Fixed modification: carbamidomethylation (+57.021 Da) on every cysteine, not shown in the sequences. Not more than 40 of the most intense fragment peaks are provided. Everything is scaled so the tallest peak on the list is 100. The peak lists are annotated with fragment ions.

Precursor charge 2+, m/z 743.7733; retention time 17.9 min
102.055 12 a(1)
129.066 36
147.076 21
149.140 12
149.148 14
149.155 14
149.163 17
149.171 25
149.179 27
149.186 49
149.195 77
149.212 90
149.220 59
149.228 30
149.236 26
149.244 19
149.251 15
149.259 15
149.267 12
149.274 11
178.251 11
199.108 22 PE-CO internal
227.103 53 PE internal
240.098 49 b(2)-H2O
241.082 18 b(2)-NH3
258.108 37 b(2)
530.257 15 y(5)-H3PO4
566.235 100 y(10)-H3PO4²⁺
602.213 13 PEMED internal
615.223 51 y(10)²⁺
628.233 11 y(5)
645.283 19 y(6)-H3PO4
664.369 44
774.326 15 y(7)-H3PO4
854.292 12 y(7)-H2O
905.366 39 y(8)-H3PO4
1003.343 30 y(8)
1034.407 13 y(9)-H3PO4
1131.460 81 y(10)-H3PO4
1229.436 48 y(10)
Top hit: EQPEMEDANS[Phospho]EK
Posterior probability: 0.85
Precursor error: -0.7 ppm; Source protein: Serine/threonine-protein kinase PRP4 homolog (PRP4K, Q13523); Residues: 11-22; Order not fixed by the main ion series: E1-Q2, P3-E4, M5-D7, A8-K12

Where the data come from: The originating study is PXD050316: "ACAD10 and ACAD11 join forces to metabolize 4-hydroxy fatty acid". Sample: Homo sapiens. Sample conditions: material: cell lysate affinity pull-down; extract: anti-HA pull-down. Proteolysis: trypsin. Run on Orbitrap Fusion Lumos, fragmented with HCD.